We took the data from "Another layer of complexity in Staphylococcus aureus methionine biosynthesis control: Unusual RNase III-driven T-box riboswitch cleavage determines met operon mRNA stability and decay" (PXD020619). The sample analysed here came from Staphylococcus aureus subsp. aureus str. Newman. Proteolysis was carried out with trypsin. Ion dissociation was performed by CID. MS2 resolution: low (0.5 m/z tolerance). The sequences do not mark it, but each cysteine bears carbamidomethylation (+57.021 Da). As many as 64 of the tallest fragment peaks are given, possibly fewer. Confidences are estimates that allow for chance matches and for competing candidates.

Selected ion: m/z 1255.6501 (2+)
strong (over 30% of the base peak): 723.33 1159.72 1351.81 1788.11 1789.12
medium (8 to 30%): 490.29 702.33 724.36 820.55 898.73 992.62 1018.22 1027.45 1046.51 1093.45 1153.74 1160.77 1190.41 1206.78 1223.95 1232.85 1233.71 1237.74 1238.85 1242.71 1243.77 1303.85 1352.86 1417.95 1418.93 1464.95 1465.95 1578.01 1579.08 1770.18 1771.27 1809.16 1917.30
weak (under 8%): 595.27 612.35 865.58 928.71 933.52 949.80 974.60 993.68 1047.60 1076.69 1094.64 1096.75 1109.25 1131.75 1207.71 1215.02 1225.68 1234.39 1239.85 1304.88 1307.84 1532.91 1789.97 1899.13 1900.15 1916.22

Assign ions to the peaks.
y4 490.29 | y6 702.33 | y8 898.73 | y10 1096.75 | y11 1153.74 | y13 1351.81 | y14 1464.95 | y15 1578.01 | y17 1788.11 | y18 1916.22 | y19²⁺ 1027.45 | y21²⁺ 1190.41 | b4 595.27 | b5 723.33 | b6 820.55 | b7 933.52 | b8 1046.51 | b9 1159.72 | b16 1809.16 | y12-NH3 1233.71 | y17-H2O 1770.18 | y18-NH3 1899.13 | y18-H2O²⁺ 949.80 | y19-H2O²⁺ 1018.22 | b10-H2O 1242.71 | a9 1131.75 | a10 or y12-H2O 1232.85 | b5+i 724.36 | b8+i 1047.60 | b9+i 1160.77 | y13+i 1352.86 | y14+i 1465.95 | y15+i 1579.08 | y17-H2O+i 1771.27 | y17+i 1789.12 | y18-NH3+i 1900.15 | y18+i 1917.30

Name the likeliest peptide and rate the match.
MYYHQPLLLTPGPTPVPDAIMR
Chance of being right: 99%
Alternatives: -

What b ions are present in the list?
b4, b5, b6, b7, b8, b9 and b16.